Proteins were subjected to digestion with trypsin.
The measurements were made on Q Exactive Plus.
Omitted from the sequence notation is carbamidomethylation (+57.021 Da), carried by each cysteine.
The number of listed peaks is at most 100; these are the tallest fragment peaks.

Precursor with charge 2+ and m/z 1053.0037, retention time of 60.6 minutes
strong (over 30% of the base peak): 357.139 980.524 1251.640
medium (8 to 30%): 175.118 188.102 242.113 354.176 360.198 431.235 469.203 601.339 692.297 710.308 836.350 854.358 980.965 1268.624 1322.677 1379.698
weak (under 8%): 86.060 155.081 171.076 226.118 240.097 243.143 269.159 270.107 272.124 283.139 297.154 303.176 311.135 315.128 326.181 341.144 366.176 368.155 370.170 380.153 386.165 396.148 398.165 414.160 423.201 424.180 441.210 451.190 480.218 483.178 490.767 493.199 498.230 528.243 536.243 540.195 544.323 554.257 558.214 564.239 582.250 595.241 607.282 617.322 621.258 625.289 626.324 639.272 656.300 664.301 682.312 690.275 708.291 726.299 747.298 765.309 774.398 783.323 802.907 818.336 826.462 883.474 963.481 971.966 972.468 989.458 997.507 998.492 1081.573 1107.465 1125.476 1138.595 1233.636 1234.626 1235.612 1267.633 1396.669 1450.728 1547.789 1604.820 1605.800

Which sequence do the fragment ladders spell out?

The neutral mass of the precursor (m/z 1053.0037, 2+) is 2103.993 Da.

Stepping through the y ions from the C-terminus, beginning from water plus a proton (19.018):
y1 175.118: +156.100 = R
y2 303.176: +128.058 = Q
y3 360.198: +57.022 = G
y4 431.235: +71.037 = A
y5 544.323: +113.088 = L/I
y6 601.339: +57.016 = G
y(n) 883.474: +282.135 = a stretch that the mass alone does not identify
y(n) 980.524: +97.050 = P
y(n) 1081.573: +101.049 = T
y(n) 1138.595: +57.022 = G
y(n) 1251.640: +113.045 = P(+15.99)
y(n) 1322.677: +71.037 = A
y(n) 1379.698: +57.021 = G
y(n) 1450.728: +71.030 = A
y(n) 1547.789: +97.061 = P
y(n) 1604.820: +57.031 = G
Subtracting the last y ion from MH+: 500.18 = a stretch that the mass alone does not identify

b ladder from the N-terminus, baseline proton = 1.007:
b(n) 242.113: +241.106 = a stretch that the mass alone does not identify
b(n) 386.165: +144.052 = possibly G + S
b(n) 558.214: +172.049 = possibly D + G
b(n) 726.299: +168.085 = possibly A + P
b(n) 783.323: +57.024 = G
b(n) 854.358: +71.035 = A
b(n) 1125.476: +271.118 = possibly D + R

Across the two ladders, b 386.165 to the complement of y 1604.820: 115.02 = D

From these steps alone: (241.106 Da)(144.052 Da)DGPAGAP(+15.99)GTP(282.135 Da)GLAGQR. Leu and Ile weigh the same, so both are written L.

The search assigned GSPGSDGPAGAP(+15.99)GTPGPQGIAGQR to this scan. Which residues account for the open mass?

Gap 241.106 -> GSP (241.106)
Gap 144.052 -> GS (144.053)
Gap 282.135 -> GPQ (282.133)
Peptide mass: 2103.993 Da (calculated).

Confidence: strong
Fragment annotation:
m/z 155.081: int(PG)
m/z 171.076: int(P(+15.99)G)
m/z 175.118: y1
m/z 226.118: int(PQ)
m/z 242.113: b3
m/z 270.107: int(DGP)
m/z 272.124: int(P(+15.99)GT)
m/z 283.139: int(GPQ)
m/z 297.154: int(PAGA)
m/z 303.176: y2
m/z 341.144: int(DGPA)
m/z 357.139: int(PGSD)
m/z 360.198: y3
m/z 368.155: b5-H2O
m/z 386.165: b5
m/z 414.160: int(PGSDG)
m/z 431.235: y4
m/z 483.178: b6-H2O
m/z 544.323: y5
m/z 558.214: b7
m/z 601.339: y6
m/z 617.322: y13-H2O 2+
m/z 626.324: y13 2+
m/z 708.291: b9-H2O
m/z 726.299: b9
m/z 765.309: b10-H2O
m/z 774.398: y17 2+
m/z 783.323: b10
m/z 802.907: y18 2+
m/z 836.350: b11-H2O
m/z 854.358: b11
m/z 883.474: y9
m/z 971.966: y22-H2O 2+
m/z 972.468: y22-NH3 2+
m/z 980.524: y10
m/z 980.965: y22 2+
m/z 1081.573: y11
m/z 1107.465: b14-H2O
m/z 1125.476: b14
m/z 1138.595: y12
m/z 1233.636: y13-H2O
m/z 1251.640: y13
m/z 1322.677: y14
m/z 1379.698: y15
m/z 1450.728: y16
m/z 1547.789: y17
m/z 1604.820: y18